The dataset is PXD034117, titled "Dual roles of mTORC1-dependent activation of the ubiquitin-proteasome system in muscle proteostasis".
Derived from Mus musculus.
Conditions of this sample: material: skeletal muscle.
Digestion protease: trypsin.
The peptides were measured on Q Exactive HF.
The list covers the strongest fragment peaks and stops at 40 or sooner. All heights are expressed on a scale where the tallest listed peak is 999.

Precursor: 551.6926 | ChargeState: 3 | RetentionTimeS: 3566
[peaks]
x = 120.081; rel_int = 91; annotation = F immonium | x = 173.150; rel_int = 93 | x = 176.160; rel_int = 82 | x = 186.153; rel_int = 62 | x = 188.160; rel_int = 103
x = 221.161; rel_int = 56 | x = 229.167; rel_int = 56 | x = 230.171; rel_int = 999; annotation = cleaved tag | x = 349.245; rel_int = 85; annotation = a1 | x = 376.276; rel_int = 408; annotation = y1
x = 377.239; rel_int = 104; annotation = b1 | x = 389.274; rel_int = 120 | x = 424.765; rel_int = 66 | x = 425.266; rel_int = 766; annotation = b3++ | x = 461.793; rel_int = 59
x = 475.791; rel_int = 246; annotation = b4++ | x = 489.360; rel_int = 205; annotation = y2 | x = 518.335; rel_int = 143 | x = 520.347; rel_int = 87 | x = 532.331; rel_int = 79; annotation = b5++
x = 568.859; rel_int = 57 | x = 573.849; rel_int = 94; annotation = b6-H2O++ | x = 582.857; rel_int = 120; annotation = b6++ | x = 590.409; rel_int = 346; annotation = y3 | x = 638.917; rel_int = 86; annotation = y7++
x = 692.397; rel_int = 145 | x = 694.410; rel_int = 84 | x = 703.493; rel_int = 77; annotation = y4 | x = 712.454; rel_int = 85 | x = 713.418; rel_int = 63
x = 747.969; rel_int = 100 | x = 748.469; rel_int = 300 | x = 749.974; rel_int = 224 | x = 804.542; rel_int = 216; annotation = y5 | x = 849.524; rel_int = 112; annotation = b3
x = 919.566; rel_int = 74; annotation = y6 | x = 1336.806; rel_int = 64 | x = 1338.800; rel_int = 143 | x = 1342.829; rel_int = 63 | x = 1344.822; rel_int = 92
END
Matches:
1. (tmt)-FK(tmt)DTITLK(tmt): secure, 99%
Mods: a TMT 6/10/11-plex tag on the N-terminus, a TMT 6/10/11-plex tag on K2 and a TMT 6/10/11-plex tag on K8; Chemical formula: C69[13C]12H136N13[15N]3O19; Theoretical neutral mass: 1652.0481 Da; Error: +4.7 ppm; Bond coverage: 7 of 7; Organism: Mus musculus